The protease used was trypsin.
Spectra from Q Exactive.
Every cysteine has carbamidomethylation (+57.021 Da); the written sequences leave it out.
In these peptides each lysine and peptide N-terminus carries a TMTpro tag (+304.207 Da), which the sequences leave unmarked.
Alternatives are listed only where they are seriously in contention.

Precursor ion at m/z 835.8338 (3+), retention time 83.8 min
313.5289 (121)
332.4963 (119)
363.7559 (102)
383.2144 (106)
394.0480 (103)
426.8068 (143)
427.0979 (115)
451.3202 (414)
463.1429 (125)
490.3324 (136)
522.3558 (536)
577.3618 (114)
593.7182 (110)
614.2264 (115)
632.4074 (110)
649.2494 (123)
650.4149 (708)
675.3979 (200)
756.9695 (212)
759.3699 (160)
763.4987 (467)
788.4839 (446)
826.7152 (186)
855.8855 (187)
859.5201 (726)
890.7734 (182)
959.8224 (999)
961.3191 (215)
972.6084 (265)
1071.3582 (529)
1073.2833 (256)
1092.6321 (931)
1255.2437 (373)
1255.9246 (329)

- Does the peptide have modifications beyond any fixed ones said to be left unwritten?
  No modification to report.

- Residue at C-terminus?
  Lysine [K].

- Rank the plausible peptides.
  VEAALALQSLISNQIQAK (99%)

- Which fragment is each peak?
  y_7: 1092.6321
b_6: 859.5201
y_3: 650.4149
y_2: 522.3558
y_4: 763.4987
b_5: 788.4839
y_1: 451.3202
b_7: 972.6084
b_4: 675.3979
y_3-H2O: 632.4074

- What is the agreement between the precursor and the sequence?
  Expected m/z 835.8347; deviation -1.1 ppm.

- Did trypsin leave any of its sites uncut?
  The peptide contains none.